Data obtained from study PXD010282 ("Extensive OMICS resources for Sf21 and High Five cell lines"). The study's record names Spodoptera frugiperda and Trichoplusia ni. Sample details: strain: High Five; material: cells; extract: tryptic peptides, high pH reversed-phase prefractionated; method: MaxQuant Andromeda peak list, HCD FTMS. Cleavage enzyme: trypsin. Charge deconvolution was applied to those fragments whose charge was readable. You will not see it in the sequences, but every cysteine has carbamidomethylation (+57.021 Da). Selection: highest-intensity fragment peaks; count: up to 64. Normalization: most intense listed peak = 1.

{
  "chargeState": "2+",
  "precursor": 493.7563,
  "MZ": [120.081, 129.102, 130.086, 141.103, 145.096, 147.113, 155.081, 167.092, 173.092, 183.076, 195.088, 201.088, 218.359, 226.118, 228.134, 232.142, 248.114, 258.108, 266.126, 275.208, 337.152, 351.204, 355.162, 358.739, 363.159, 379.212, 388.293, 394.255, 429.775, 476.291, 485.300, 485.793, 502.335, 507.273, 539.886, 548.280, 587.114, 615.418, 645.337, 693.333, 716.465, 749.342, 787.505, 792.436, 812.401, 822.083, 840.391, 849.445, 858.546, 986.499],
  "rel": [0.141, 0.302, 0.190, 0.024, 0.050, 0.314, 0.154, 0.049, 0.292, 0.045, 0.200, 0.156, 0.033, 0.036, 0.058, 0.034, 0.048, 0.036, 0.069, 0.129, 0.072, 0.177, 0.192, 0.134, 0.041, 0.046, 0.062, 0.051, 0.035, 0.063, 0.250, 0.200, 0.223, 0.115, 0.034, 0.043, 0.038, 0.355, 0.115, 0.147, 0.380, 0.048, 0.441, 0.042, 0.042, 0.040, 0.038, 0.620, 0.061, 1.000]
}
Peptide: HGALQEGFK [secure]
PTMs: none; Share of listed intensity explained: 33%; Backbone bonds with an ion: 8 of 8; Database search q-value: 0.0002; Taxon: Trichoplusia ni; Measured neutral mass: 985.498 Da; Order not shown by the fragments: none
Annotation: 120.081 imm. F | 129.102 y1-18 | 130.086 y1-17 | 147.113 y1 | 167.092 a2 | 195.088 b2 | 248.114 b3-18 | 266.126 b3 | 351.204 y3 | 379.212 b4 | 507.273 b5 | 693.333 b7 | 792.436 y7 | 840.391 b8 | 849.445 y8